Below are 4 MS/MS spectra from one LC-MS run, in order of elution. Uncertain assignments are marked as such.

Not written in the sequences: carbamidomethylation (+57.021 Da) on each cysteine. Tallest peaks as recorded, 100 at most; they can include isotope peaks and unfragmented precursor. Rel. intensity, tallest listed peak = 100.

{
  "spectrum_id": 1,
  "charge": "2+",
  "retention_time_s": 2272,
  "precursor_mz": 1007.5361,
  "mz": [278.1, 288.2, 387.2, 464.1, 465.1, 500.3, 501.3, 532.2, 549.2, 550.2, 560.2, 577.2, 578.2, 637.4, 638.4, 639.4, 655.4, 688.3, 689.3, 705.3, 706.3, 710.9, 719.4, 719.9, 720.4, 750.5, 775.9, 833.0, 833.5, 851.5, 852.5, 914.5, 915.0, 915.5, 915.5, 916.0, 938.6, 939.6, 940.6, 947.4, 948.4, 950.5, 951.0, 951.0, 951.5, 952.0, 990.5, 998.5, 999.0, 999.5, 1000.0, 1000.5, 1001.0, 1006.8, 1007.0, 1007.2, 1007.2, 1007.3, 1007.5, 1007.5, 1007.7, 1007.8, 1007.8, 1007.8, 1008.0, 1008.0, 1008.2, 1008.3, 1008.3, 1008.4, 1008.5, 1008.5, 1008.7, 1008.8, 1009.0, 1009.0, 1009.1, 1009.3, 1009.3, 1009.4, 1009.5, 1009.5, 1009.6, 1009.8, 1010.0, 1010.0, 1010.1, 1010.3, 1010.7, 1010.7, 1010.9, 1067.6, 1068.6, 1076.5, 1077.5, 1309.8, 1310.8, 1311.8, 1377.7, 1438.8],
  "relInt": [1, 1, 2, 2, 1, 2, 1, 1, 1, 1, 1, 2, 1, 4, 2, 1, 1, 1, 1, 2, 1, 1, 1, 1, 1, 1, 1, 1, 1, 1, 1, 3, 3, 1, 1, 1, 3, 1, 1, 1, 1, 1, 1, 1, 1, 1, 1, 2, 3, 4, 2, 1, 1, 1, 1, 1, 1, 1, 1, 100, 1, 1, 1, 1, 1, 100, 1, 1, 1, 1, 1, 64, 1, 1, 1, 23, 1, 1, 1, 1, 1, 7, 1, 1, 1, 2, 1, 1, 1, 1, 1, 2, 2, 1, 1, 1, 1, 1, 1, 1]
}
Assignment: ADYNIQK[GG]ESTLHLVLR
How sure: 0.99
Precursor mass error: -3.3 ppm
Cleavages seen: 13 of 15
Termini: one end was not made by the enzyme
Peak assignments: y2+ = 288.2, y3+ = 387.2, y4+ = 500.3, y5+ = 637.4, y6+ = 750.5, y7+ = 851.5, y8+ = 938.6, y9+ = 1067.6, y10+ = 1309.8, y10++ = 655.4, y11++ = 719.4, y12++ = 775.9, y13++ = 833.0, y14++ = 914.5, b4+ = 464.1, b5+ = 577.2, b6+ = 705.3, b7+ = 947.4, b8+ = 1076.5, b11+ = 1377.7, b5-NH3+ = 560.2, b6-NH3+ = 688.3, a5+ = 549.2, parent-H2O++ = 998.5, parent-NH3++ = 999.5, b4+ isotope = 465.1, y4+ isotope = 501.3, b5+ isotope = 578.2, y5+ isotope = 638.4, b6+ isotope = 706.3, y8+ isotope = 939.6, b7+ isotope = 948.4, y10+ isotope = 1310.8

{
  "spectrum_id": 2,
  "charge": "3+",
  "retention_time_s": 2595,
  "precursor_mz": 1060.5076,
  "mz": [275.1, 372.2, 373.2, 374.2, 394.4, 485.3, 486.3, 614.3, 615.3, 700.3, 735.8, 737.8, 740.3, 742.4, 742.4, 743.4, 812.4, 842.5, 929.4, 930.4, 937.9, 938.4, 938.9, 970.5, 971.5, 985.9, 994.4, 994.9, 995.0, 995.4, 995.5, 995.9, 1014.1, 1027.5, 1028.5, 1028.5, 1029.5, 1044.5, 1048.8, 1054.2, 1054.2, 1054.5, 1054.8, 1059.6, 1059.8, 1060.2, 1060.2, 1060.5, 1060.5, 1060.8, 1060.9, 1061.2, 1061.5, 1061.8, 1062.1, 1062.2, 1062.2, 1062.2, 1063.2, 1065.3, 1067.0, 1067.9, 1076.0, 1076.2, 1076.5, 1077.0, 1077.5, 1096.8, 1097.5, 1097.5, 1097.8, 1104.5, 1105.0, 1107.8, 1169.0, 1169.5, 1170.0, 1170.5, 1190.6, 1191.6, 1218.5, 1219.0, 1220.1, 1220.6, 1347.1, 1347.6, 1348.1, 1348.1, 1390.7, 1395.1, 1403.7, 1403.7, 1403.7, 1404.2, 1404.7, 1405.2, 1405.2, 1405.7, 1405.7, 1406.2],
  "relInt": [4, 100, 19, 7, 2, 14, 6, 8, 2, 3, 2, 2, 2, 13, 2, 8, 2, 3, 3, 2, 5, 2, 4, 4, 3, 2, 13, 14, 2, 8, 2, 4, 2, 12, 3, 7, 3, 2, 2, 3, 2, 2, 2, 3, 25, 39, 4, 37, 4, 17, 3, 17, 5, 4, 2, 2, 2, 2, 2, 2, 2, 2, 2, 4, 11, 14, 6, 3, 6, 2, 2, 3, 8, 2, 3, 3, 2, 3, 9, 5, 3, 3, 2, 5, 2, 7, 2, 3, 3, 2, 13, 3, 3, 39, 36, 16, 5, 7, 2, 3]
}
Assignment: not identified

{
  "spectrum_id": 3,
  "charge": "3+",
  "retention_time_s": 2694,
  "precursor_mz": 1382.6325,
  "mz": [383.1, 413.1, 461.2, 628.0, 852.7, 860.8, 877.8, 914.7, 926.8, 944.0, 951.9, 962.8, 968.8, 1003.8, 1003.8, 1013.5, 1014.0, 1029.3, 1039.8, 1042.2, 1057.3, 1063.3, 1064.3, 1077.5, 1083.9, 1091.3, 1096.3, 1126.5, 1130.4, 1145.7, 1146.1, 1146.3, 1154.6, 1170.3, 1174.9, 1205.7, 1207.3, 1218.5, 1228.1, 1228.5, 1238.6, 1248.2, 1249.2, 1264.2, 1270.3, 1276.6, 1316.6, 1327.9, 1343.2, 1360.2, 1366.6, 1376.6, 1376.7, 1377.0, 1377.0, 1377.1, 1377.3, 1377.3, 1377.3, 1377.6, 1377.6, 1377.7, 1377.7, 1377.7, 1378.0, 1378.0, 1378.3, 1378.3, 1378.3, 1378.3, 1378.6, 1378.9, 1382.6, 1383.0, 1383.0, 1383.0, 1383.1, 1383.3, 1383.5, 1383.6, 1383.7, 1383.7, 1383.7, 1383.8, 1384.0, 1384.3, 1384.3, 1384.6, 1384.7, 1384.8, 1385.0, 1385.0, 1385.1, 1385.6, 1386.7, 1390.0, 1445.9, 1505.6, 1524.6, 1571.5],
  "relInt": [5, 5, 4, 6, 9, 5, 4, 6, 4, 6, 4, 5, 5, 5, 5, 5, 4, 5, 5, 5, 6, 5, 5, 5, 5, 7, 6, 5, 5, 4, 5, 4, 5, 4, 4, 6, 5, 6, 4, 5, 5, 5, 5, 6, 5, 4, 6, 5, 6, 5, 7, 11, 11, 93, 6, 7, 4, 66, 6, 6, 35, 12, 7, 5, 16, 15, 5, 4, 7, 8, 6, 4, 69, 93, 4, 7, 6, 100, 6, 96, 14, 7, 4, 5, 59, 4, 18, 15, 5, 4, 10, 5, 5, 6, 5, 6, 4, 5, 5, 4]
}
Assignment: YCGQLQMIQEQISNLEAQITDVRQEIECQNQEYS
How sure: 0.55
Peak assignments: y8+ = 1057.3, y23++ = 1384.6, parent-H2O+++ = 1377.0

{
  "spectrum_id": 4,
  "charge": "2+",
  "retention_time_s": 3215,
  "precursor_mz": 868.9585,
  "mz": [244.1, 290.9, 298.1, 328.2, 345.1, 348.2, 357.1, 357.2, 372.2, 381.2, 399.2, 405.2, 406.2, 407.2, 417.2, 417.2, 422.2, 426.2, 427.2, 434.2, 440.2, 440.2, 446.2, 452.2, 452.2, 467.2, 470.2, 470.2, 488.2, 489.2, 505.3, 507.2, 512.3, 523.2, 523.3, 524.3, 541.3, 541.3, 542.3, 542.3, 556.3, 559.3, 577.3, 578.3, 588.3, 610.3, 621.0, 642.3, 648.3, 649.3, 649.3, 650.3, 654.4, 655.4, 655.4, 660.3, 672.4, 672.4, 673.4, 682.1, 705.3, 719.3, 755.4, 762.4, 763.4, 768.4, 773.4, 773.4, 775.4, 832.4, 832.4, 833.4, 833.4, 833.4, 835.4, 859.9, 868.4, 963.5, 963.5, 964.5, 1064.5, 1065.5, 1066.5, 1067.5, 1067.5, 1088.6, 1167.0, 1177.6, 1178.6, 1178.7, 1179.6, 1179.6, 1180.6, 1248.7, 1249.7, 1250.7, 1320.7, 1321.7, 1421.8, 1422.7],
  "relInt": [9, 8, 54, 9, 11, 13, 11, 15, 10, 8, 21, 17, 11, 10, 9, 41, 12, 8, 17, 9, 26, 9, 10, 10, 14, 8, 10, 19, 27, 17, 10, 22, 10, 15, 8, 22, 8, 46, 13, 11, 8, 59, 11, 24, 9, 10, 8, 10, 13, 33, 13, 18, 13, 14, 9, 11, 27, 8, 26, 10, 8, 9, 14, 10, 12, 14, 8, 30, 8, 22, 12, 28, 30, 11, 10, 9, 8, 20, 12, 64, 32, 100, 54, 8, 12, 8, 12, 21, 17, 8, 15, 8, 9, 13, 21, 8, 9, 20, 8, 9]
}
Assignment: TTLTAAITMALAATGN[Deamidated]SK
How sure: 0.90
Precursor mass error: -0.1 ppm
Cleavages seen: 12 of 17
Peak assignments: y4+ = 406.2, y5+ = 507.2, y6+ = 578.3, y7+ = 649.3, y8+ = 762.4, y9+ = 833.4, y10+ = 964.5, y11+ = 1065.5, y12+ = 1178.6, y13+ = 1249.7, y14+ = 1320.7, y15+ = 1421.8, b4+ = 417.2, b5+ = 488.2, b6+ = 559.3, b7+ = 672.4, b8+ = 773.4, b11+ = 1088.6, b3-H2O+ = 298.1, b4-H2O+ = 399.2, b5-H2O+ = 470.2, b6-H2O+ = 541.3, b7-H2O+ = 654.4, b8-H2O+ = 755.4, parent-H2O++ = 859.9, b6-H2O+ isotope = 542.3, y11+ isotope = 1066.5, y13+ isotope = 1250.7, y15+ isotope = 1422.7

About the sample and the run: Source organism: Euglena gracilis. Sample conditions: strain: NIES-48; material: cells; treatment: aerobic; medium: nitrogen-free modified Cramer-Myers medium pH 3.5; extract: K-epsilon-GG ubiquitin remnant peptide enrichment; method: timsTOF HT, 60 min gradient, DDA. The protease used was trypsin. MS2 resolution: low (0.5 m/z tolerance).